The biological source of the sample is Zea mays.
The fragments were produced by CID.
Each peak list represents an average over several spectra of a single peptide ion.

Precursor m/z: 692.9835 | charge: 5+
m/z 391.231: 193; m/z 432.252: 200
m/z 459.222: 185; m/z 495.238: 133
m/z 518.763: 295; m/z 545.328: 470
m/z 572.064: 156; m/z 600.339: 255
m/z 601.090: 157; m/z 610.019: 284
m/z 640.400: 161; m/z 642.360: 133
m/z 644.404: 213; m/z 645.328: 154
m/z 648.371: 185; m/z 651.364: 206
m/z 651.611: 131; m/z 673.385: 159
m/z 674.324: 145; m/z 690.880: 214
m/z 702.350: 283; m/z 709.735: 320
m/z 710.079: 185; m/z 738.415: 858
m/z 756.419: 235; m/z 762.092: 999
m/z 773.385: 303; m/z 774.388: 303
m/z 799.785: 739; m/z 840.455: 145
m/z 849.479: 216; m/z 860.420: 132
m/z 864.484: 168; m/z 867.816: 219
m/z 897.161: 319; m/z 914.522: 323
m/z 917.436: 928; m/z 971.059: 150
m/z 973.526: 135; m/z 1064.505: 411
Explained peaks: 432.252 = y4, 545.328 = y5 +L, 644.404 = y6 +V, 391.231 = y7^2+ +H, 864.484 = y15^2+, 738.415 = y19^3+, 762.092 = y20^3+ +A, 799.785 = y21^3+ +I, 867.816 = y23^3+ +GF, 645.328 = b6, 702.350 = b7 +G, 773.385 = b8 +A, 860.420 = b9 +S, 917.436 = b10 +G, 459.222 = b10^2+, 1064.505 = b11 +F, 774.388 = b8 iso1
Candidates:
#1 GKVC[Carbamidomethyl]VTGASGFIASWLVKRLLESGYHVLGTVR, 0.90
Monoisotopic mass: 3459.8813 Da